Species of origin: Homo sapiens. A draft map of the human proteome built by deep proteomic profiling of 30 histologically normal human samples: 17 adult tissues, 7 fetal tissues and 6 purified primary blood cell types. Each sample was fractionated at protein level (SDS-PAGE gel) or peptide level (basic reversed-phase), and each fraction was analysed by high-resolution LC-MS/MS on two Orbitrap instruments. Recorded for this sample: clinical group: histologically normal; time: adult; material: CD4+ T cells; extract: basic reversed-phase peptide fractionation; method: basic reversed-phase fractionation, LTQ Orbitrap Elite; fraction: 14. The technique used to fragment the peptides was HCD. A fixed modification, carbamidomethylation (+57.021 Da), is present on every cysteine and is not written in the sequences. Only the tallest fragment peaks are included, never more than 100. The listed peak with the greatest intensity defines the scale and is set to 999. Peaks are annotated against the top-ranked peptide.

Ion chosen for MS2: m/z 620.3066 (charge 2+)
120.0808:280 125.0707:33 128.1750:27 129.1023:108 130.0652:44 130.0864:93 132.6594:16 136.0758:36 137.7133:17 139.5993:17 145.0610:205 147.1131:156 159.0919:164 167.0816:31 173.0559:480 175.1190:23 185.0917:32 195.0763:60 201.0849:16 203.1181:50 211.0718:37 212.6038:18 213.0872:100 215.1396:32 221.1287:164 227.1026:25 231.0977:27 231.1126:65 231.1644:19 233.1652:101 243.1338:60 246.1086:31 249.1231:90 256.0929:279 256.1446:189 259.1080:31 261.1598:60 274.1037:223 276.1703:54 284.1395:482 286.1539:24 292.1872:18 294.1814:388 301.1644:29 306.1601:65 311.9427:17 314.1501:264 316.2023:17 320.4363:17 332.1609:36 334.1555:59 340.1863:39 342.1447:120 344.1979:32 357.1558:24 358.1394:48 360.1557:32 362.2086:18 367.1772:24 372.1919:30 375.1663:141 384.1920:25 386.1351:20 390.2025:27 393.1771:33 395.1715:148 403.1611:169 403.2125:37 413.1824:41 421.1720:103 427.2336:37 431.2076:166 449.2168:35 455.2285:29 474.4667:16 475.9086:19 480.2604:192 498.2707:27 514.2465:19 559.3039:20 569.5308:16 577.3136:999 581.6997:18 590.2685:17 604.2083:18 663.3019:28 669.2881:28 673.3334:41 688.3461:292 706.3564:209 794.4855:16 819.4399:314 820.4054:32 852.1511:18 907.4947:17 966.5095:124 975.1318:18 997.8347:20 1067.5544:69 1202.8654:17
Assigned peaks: 577.3136 (y4), 284.1395 (int(PW)), 173.0559 (b1), 294.1814 (y2), 819.4399 (y6), 688.3461 (y5-H2O), 120.0808 (immonium F), 256.0929 (b2-H2O), 274.1037 (b2), 706.3564 (y5), 145.0610 (a1), 480.2604 (y3), 256.1446 (int(PW-CO)), 403.1611 (b3-H2O), 431.2076 (int(PWF)), 159.0919 (immonium W), 221.1287 (int(TF-CO)), 147.1131 (y1), 395.1715 (int(EPW-H2O)), 966.5095 (y7), 129.1023 (y1-H2O), 421.1720 (b3), 233.1652 (int(FL-CO)), 130.0864 (y1-NH3), 249.1231 (int(TF)), 1067.5544 (y8), 306.1601 (int(WF-CO)), 231.1126 (int(TF-H2O)), 261.1598 (int(FL)), 243.1338 (int(LE)), 334.1555 (int(WF)), 276.1703 (y2-H2O), 413.1824 (int(EPW)), 340.1863 (int(LEP)), 393.1771 (a3), 215.1396 (int(LE-CO)), 344.1979 (int(TFL-H2O)), 246.1086 (a2), 372.1919 (int(FLE-H2O)), 663.3019 (b5), 390.2025 (int(FLE)), 227.1026 (int(EP)), 559.3039 (y4-H2O), 362.2086 (int(TFL))
Leading candidate: [Carbamyl]-ETFLEPWFK
ID confidence: 99%
Modified residues: carbamylation on the N-terminus
Formula: C61H82N12O16
Mass error: +1.2 ppm
Share of listed intensity explained: 78%
Bond coverage: 8 of 8
From protein: THUMP domain-containing protein 1 (THUMPD1, Q9NXG2)